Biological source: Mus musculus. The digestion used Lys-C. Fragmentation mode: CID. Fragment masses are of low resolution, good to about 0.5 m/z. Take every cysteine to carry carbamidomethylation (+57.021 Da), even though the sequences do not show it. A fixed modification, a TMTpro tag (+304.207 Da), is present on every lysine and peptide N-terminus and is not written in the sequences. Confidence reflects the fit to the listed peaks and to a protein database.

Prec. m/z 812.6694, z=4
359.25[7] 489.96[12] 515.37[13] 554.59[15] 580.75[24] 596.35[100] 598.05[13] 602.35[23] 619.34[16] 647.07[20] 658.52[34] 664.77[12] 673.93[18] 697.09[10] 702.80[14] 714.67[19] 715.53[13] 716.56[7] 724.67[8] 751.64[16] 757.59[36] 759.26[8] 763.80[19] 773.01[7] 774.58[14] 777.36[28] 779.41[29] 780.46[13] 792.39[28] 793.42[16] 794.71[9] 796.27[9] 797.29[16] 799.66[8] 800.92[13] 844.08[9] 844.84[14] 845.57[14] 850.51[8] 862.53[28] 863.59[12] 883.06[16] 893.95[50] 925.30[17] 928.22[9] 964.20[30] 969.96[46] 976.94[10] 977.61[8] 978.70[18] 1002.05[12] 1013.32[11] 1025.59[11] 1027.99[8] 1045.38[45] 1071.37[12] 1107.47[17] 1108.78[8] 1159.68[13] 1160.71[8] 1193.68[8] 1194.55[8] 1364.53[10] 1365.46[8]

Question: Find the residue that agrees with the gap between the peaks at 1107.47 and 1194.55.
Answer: A residue mass of 87.03, that of serine (S), matches the observed gap of 87.08.

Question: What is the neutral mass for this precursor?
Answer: The value is 3246.648 Da, the product of (m/z − 1.00728) and 4.

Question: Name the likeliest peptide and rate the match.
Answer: DDQEWESTS(ph)PPKPTVFISGVIAR
Conf.: 0.95

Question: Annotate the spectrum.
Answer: 596.35 [y14+++], 893.95 [y14++], 1045.38 [b12++], 757.59 [y18+++], 792.39 [b4+], 862.53 [y8+], 602.35 [y6+], 714.67 [y17+++], 978.70 [y16-H3PO4++], 1107.47 [b6+], 793.42 [b4+ isotope], 1159.68 [y11+], 515.37 [y5+], 1071.37 [y17++], 863.59 [y8+ isotope], 1364.53 [b9-H3PO4+], 976.94 [y15++], 928.22 [y15-H3PO4++], 1160.71 [y11+ isotope], 1193.68 [b15++], 1027.99 [y16++], 1194.55 [b7+], 1365.46 [b9-H3PO4+ isotope], 359.25 [y3+]

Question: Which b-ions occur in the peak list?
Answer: b4, b6, b7, b12 and b15.

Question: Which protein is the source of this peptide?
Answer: Death-associated protein 1 (Dap, Q91XC8), residues 43 to 65.

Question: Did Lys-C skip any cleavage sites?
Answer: It has none.

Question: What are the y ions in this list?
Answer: y3, y5, y6, y8, y11, y14, y15, y16, y17 and y18.